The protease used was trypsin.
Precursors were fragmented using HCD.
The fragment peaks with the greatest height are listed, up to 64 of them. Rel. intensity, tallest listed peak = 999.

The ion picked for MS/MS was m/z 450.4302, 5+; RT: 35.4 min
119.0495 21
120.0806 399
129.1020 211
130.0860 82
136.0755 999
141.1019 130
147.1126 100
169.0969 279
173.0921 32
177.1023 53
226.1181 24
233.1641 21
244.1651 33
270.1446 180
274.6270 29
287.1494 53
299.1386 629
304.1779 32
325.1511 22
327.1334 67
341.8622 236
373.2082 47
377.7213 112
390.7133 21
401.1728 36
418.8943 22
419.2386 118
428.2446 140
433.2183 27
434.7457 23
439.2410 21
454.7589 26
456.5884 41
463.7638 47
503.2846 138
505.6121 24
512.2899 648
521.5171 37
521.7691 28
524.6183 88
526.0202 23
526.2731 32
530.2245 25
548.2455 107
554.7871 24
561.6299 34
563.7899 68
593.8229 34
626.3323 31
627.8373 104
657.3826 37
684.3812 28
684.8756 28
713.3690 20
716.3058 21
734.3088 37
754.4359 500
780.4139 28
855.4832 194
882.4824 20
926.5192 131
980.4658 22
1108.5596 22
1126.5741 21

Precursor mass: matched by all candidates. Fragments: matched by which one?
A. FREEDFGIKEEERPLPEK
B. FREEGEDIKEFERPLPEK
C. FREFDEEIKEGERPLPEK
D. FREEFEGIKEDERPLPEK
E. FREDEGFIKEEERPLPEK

E
How many b and y ions does each candidate match? 12 for A, 5 for B, 5 for C, 5 for D and 16 for E.

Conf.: 99%
Peak annotations: y1 (147.11) | y3 (373.21) | y7++ (434.75) | y9 (1126.57) | y9++ (563.79) | y10++ (627.84) | y10+++ (418.89) | y11++ (684.38) | y11+++ (456.59) | y12+++ (505.61) | y13+++ (524.62) | b2 (304.18) | b3 (433.22) | b4 (548.25) | b4++ (274.63) | b6 (734.31) | y1-H2O (129.10) | y1-NH3 (130.09) | y9-H2O (1108.56) | y9-H2O++ (554.79) | b2-NH3 (287.15) | b6-H2O (716.31) | imm. F (120.08)
Looks chimeric with: YYPATPWRAPK (3+), giving y2 (244.17) | b2 (327.13) | y5 (657.38) | y6 (754.44) | y7 (855.48) | y8 (926.52)